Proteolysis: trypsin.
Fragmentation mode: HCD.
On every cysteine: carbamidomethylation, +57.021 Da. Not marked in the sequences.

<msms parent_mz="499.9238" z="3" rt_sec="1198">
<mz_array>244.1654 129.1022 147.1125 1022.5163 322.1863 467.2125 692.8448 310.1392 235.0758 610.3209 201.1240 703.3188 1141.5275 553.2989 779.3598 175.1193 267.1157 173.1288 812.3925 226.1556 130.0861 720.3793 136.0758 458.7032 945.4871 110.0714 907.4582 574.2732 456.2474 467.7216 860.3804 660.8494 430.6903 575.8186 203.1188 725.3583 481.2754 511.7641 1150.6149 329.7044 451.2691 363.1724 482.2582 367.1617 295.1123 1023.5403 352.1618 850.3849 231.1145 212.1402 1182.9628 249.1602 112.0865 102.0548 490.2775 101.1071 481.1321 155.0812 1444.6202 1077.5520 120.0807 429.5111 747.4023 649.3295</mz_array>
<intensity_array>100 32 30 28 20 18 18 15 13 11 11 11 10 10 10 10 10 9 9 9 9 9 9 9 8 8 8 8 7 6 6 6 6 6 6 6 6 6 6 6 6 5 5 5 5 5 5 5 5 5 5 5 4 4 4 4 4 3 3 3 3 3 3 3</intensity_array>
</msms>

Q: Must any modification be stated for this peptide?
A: Yes. What should be reported: oxidation on M3.

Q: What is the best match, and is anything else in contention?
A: LSM(+15.99)KPLSDGPPDPK [99%]

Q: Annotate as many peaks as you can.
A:
| m/z | ion |
|---|---|
| 244.1654 | y2 |
| 129.1022 | y1-H2O |
| 147.1125 | y1 |
| 1022.5163 | y10 |
| 692.8448 | y13^2 |
| 310.1392 | internal-PPD |
| 235.0758 | internal-SM(+15.99) |
| 610.3209 | y6 |
| 201.1240 | b2 |
| 553.2989 | y5 |
| 173.1288 | a2 |
| 812.3925 | y8 |
| 226.1556 | y2-H2O |
| 130.0861 | y1-NH3 |
| 945.4871 | b9 |
| 907.4582 | y9-H2O |
| 456.2474 | y4 |
| 660.8494 | y13-CH4SO^2 |
| 575.8186 | y11^2 |
| 725.3583 | y7 |
| 511.7641 | y10^2 |
| 1150.6149 | y11 |
| 363.1724 | y7^2 |
| 367.1617 | internal-DGPP |
| 101.1071 | K immonium |
| 155.0812 | internal-GP |
| 649.3295 | y12^2 |

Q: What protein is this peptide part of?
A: Brefeldin A-inhibited guanine nucleotide-exchange protein 1 (ARFGEF1, Q9Y6D6), residues 433 to 446.